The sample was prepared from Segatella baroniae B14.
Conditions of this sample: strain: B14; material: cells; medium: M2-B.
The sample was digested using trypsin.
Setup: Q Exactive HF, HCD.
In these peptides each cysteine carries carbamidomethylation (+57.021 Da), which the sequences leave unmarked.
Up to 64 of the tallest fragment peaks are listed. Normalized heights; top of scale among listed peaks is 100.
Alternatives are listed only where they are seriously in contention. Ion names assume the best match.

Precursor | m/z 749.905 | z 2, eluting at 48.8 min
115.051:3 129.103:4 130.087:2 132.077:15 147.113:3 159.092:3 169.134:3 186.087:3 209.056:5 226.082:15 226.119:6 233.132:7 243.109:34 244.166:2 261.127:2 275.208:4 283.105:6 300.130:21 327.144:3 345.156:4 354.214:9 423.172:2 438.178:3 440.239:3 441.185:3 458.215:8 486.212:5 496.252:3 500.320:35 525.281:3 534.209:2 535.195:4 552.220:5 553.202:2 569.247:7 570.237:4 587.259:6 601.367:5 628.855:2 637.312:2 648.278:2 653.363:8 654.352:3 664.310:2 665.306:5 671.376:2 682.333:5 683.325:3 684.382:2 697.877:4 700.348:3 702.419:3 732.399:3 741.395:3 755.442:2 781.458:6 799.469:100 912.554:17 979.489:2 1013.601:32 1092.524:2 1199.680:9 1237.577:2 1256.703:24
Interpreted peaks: 147.11 = y1, 275.21 = y2, 500.32 = y4, 601.37 = y5, 702.42 = y6, 799.47 = y7, 912.55 = y8, 1013.60 = y9, 1199.68 = y10, 1256.70 = y11, 628.86 = y11^2, 243.11 = b2, 300.13 = b3, 486.21 = b4, 587.26 = b5, 700.35 = b6, 129.10 = y1-H2O, 130.09 = y1-NH3, 781.46 = y7-H2O, 226.08 = b2-NH3, 283.11 = b3-NH3, 569.25 = b5-H2O, 570.24 = b5-NH3, 682.33 = b6-H2O, 458.22 = a4, 741.40 = prec-NH3^2, 186.09 = internal QG, 226.12 = internal PQ, 327.14 = internal GWT-H2O, 345.16 = internal GWT, 354.21 = internal PQK, 653.36 = internal PTTPQK, 159.09 = immonium W
Best hit: NQGWTIPTTPQKK
Estimated confidence: very strong
Modified residues: none; Chemical formula: C67H107N19O20; Protein: DUF4468 domain-containing protein (PBR_0165, D8DYB2); Taxon: Segatella baroniae; Observed mass: 1497.795 Da; Order not shown by the fragments: N1-Q2, P10-Q11